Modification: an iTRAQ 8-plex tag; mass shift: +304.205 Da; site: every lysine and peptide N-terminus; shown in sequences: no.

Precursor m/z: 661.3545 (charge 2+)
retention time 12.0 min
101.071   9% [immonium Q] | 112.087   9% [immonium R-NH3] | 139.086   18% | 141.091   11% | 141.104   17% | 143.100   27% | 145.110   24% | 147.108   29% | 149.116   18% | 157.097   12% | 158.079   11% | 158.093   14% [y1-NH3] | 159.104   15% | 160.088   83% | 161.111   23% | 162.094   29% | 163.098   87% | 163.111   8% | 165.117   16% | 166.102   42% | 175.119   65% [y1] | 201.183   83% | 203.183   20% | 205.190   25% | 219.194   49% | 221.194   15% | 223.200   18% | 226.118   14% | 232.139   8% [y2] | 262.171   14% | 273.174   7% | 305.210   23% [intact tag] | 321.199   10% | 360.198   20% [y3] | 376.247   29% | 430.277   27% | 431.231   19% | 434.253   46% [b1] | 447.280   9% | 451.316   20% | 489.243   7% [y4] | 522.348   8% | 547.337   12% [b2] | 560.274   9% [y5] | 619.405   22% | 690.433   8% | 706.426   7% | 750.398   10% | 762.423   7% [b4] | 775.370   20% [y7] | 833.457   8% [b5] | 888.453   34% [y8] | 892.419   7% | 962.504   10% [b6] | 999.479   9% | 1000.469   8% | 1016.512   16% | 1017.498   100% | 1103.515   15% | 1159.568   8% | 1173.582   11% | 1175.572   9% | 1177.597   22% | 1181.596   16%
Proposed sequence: ELSQAEQGR
Probability correct: 99%
Modifications: only the fixed ones
Chemical formula: C47[13C]7H92N17[15N]O20
Monoisotopic mass: 1320.6940 Da
Error: +0.3 ppm
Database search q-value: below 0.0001
Measured neutral mass: 1320.694 Da
Residues whose order the peaks leave open: S3-Q4

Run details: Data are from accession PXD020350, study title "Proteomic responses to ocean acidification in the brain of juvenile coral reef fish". The sample material stems from Acanthochromis polyacanthus. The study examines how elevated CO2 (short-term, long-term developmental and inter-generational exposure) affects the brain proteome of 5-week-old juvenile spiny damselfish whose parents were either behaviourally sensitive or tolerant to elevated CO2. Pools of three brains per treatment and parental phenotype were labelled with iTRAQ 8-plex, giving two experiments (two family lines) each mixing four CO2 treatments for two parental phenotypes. Conditions of this sample: material: whole brain; time: juvenile, 5 weeks old; extract: protein, tryptic peptides, SCX fractionated; mixed channels: control and elevated CO2 (short-term, long-term, inter-generational) for sensitive and tolerant parental phenotypes. Protein digestion was performed with trypsin. Instrument of acquisition: Q Exactive HF.